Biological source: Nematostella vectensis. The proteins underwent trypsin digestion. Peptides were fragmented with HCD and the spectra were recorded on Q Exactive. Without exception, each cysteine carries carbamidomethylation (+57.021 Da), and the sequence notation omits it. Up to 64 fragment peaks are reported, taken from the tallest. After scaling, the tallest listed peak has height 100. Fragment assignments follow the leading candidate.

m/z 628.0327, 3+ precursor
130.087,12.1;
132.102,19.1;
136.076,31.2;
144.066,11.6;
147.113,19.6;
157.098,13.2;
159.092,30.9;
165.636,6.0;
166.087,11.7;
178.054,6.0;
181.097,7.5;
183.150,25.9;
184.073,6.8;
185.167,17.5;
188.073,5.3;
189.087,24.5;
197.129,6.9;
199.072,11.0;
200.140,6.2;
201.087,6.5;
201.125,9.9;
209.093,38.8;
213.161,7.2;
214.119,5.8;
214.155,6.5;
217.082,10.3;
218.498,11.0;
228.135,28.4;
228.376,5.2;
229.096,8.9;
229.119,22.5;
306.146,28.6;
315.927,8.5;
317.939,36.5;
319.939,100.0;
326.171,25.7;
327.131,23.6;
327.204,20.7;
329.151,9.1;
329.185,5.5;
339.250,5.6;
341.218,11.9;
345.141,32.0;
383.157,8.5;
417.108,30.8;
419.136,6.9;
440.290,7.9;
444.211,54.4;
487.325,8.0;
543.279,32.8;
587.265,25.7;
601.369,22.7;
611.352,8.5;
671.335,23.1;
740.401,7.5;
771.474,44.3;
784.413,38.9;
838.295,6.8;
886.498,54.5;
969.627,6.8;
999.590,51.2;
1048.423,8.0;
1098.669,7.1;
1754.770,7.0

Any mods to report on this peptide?
The answer is no.

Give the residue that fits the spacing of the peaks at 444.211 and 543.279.
A residue mass of 99.068, that of valine (V), matches the observed gap of 99.068.

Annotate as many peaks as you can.
y1-NH3 (130.087), y1 (147.113), a2 (189.087), b2-H2O (199.072), b2 (217.082), b3-H2O (327.131), int. QVV (327.204), int. TQV (329.185), int. VQI (341.218), b3 (345.141), int. VVQI (440.290), b4 (444.211), y4 (487.325), b5 (543.279), y5 (601.369), b6 (671.335), y7 (771.474), b7 (784.413), y8 (886.498), y9 (999.590), y10 (1098.669)

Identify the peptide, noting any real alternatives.
DTQVVQIVLDGLNNILK, probability 0.99

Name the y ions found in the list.
y1, y4, y5, y7, y8, y9 and y10.

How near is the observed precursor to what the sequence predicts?
The error is +10.2 ppm relative to the theoretical m/z of 628.0263.